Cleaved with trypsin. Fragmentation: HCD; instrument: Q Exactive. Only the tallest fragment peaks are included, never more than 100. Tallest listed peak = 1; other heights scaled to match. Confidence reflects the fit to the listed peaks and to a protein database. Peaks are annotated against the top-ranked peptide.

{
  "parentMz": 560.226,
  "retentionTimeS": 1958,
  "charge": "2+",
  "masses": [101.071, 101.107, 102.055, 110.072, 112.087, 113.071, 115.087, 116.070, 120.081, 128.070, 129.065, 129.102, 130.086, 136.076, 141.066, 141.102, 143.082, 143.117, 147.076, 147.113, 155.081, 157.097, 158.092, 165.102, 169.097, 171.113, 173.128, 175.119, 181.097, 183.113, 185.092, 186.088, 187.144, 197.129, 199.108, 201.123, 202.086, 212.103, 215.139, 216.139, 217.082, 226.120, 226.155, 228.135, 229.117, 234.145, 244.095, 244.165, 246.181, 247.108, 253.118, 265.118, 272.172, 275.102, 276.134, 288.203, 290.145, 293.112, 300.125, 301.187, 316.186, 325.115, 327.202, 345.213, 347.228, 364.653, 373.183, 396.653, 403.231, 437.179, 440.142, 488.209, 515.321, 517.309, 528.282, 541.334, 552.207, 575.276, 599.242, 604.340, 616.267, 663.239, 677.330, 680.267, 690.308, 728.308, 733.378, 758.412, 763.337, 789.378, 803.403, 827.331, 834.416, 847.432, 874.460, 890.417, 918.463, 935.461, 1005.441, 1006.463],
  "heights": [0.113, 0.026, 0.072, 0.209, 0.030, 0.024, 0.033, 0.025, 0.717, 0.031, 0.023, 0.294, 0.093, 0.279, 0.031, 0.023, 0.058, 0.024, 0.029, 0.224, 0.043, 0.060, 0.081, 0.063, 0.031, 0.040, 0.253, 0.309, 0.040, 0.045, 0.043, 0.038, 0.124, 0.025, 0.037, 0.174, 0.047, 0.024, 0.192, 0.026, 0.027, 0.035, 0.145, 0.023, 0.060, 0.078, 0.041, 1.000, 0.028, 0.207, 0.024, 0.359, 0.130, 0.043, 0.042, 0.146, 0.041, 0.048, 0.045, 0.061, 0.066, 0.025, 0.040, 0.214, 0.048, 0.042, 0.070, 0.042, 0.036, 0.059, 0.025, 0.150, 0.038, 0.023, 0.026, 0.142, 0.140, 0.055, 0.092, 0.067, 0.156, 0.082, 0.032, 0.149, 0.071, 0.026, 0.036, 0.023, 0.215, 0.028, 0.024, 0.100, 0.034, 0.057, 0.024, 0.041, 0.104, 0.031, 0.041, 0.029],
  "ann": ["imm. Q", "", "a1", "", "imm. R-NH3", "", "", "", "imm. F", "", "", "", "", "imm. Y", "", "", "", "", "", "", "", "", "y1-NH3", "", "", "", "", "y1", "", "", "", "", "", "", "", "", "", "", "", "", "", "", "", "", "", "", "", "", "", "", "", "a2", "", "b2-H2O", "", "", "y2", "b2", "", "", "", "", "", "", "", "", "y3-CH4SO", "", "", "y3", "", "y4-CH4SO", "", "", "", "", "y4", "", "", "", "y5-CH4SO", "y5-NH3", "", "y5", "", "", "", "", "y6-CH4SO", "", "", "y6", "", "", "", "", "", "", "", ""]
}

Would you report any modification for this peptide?
The answer is yes: oxidation on M6.

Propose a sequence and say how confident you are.
EYFQDM[+15.9949]DR, probability 99%

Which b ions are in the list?
b2.

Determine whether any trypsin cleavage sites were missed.
None.